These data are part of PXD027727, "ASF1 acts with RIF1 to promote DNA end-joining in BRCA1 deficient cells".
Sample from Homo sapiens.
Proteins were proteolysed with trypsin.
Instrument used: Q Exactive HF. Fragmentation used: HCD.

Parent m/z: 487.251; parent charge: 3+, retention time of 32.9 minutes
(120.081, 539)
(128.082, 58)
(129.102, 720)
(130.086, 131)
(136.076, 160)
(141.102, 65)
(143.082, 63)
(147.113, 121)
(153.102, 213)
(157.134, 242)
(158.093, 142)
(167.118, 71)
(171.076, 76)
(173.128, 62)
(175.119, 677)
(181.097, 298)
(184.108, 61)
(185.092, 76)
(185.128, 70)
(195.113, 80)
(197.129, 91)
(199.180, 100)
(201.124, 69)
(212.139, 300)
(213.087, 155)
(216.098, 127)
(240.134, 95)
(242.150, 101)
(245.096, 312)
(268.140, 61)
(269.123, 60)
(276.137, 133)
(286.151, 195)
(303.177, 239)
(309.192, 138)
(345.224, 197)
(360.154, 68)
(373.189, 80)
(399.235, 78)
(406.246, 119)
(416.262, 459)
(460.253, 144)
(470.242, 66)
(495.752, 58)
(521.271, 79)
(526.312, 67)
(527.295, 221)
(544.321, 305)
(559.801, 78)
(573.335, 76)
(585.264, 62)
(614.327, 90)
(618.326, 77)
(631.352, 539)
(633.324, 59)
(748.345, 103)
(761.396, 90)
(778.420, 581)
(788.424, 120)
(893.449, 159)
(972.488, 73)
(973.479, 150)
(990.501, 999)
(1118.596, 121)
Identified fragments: y1 +R = 175.119 | y2 +Q = 303.177 | y3 +L = 416.262 | y4 +Q = 544.321 | y5 +S = 631.352 | y6 +F = 778.420 | y7 +D = 893.449 | y8 +P = 990.501 | y8^2 = 495.752 | y9 +K = 1118.596 | y9^2 = 559.801 | y10^2 +M(ox) = 633.324 | b2 +PP = 195.113 | b4 +M(ox)K = 470.242 | y1-NH3 = 158.093 | y2-NH3 = 286.151 | y3-NH3 = 399.235 | y4-H2O = 526.312 | y4-NH3 = 527.295 | y5-NH3 = 614.327 | y6-NH3 = 761.396 | y8-H2O = 972.488 | y8-NH3 = 973.479 | b4-CH4SO = 406.246 | b6-CH4SO = 618.326 | a2 = 167.118 | int PD-CO = 185.092 | int PD = 213.087 | int SQ = 216.098 | int QL = 242.150 | int PM(ox) = 245.096 | int M(ox)K = 276.137 | int PDF = 360.154 | int PM(ox)K = 373.189 | immonium F = 120.081
Leading candidate: PPM(ox)KPDFSQLQR 98%
Modified residues: oxidation on M3; Bonds covered: 10 of 11; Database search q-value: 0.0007; Source protein: Histone chaperone ASF1B (ASF1B, Q9NVP2); Organism: Homo sapiens; Observed mass: 1458.731 Da; Peptide ends: one end was not made by the enzyme; Residues the ladder does not order: none